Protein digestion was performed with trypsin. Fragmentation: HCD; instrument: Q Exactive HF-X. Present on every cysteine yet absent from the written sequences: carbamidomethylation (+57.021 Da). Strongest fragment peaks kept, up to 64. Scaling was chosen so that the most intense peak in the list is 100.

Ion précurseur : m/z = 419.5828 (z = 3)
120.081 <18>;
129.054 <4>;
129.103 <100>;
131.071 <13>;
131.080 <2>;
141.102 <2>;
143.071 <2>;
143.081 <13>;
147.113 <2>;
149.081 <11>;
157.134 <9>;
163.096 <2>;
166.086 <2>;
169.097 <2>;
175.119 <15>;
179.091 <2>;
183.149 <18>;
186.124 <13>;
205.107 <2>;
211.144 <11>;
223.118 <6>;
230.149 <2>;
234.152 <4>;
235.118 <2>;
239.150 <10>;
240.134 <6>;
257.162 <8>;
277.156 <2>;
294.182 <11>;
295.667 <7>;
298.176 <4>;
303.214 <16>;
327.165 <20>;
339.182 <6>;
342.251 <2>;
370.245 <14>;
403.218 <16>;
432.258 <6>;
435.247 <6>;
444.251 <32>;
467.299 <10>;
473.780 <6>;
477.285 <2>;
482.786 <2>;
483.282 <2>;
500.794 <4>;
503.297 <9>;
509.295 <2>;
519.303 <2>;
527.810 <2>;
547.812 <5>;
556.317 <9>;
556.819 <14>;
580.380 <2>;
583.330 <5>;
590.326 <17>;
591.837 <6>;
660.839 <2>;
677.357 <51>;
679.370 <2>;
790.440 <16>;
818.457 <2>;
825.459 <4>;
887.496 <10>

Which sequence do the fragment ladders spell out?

Precursor m/z = 419.5828, charge = 3+, neutral mass = 1255.727 Da.

y ions, from the C-terminus, starting at water plus a proton (19.018):
y1 175.119: +156.101 = R
y2 303.214: +128.095 = K
y3 432.258: +129.044 = E
y4 503.297: +71.039 = A
y5 590.326: +87.029 = S
y6 677.357: +87.031 = S
y7 790.440: +113.083 = L/I
y8 887.496: +97.056 = P
Between the last y ion and the whole peptide (MH+): 369.24 = a stretch that the mass alone does not identify

b ions, from the N-terminus, starting at a proton (1.007):
b2 186.124: +185.117 = a gap (could be G + K, in either order)
b3 257.162: +71.038 = A
b4 370.245: +113.083 = L/I
b5 467.299: +97.054 = P
b6 580.380: +113.081 = L/I

Partial sequence: (185.117 Da)ALPLSSAEKR. Each L may be isoleucine.

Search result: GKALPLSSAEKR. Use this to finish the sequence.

GK weighs 185.116, for the gap of 185.117.
The whole peptide comes to 1255.725 Da, against 1255.727 measured.

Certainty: 99%
Peak identities:
- b2-17, 169.097
- y1, 175.119
- int(LP-28), 183.149
- b2, 186.124
- int(LP), 211.144
- b5^2, 234.152
- b3-18, 239.150
- b3-17, 240.134
- b3, 257.162
- y5^2, 295.667
- int(PLS), 298.176
- y2, 303.214
- y6^2, 339.182
- a4, 342.251
- b4, 370.245
- y3, 432.258
- y8-18^2, 435.247
- y8^2, 444.251
- b5, 467.299
- y9^2, 500.794
- y4, 503.297
- b6, 580.380
- y5, 590.326
- y6, 677.357
- y7, 790.440
- y8, 887.496